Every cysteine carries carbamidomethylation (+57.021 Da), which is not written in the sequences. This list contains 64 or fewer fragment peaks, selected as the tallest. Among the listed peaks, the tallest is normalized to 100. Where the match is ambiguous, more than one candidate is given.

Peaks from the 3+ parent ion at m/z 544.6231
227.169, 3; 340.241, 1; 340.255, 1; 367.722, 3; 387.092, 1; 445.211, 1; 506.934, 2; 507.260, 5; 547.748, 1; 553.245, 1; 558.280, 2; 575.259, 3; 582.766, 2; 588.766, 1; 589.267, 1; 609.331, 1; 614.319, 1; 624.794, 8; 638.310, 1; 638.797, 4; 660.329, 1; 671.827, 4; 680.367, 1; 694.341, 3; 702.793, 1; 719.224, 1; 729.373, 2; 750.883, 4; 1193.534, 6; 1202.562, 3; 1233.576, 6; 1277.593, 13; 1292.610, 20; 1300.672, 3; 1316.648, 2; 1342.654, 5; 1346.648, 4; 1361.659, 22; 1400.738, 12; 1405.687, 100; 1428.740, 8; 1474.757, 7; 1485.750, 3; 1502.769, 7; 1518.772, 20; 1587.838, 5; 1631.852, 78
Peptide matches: not identified
Measured neutral mass: 1630.847 Da

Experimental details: Enzyme: trypsin.